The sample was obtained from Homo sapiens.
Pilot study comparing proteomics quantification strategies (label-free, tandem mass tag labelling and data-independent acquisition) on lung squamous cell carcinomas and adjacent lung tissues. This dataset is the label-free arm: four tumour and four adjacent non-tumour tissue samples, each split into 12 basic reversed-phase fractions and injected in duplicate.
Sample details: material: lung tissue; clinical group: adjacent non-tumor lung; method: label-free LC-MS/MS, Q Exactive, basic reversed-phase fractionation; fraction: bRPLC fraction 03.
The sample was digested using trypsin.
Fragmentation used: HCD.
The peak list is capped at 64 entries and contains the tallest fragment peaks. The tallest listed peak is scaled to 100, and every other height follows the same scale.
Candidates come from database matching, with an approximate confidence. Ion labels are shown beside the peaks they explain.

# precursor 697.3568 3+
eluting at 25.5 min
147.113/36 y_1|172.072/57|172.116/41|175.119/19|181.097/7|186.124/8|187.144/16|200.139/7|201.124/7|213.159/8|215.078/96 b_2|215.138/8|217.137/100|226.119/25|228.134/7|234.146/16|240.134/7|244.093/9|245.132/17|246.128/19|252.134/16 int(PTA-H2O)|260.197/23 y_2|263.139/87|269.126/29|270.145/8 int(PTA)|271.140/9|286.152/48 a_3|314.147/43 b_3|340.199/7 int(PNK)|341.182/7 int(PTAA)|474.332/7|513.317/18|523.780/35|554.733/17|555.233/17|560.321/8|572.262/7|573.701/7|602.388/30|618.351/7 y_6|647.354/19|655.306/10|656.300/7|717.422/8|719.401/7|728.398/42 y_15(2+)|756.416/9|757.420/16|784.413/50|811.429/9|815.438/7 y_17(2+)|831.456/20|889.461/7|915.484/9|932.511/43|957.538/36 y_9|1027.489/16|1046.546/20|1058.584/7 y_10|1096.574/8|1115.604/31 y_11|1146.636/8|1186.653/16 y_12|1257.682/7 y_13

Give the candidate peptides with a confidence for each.
[Carbamyl]-GNVFSSPTAAGTPNKETAGLK
Assignment confidence: 99%

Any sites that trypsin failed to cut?
1 missed: after K15.

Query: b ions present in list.
b2 and b3.